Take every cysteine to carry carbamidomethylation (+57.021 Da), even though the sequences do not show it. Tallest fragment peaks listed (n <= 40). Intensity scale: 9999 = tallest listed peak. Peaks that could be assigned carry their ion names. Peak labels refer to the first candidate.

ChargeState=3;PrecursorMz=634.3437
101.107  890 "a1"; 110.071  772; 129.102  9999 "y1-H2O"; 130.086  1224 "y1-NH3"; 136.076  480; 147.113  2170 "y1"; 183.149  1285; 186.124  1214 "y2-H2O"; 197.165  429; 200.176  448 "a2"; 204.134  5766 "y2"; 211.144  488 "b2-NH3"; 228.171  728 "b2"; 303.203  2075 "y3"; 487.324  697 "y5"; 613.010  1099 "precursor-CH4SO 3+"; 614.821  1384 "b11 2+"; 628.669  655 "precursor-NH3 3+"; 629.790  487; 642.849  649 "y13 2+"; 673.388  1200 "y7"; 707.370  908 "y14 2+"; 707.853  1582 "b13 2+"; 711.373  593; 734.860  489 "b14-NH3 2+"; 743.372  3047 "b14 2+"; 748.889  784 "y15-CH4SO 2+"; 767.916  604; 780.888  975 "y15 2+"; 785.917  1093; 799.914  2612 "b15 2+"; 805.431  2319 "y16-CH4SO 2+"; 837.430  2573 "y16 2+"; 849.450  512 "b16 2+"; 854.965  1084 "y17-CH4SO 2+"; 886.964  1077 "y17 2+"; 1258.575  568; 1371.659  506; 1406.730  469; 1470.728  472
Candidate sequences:
1) KVLM(ox)EGVRPSN(deam)ADALVGK - very likely, 95%
Modifications: oxidation on M4 and deamidation on N11; Error: +0.2 ppm; Cleavages seen: 11 of 17; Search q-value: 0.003; Species: Mus musculus; Order not fixed by the main ion series: G6-N11, A12-D13

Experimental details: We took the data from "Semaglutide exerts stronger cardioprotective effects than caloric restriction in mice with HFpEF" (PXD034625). Source species: Mus musculus. Sample details: material: blood plasma. Proteolytic enzyme: trypsin. Fragmentation technique: HCD.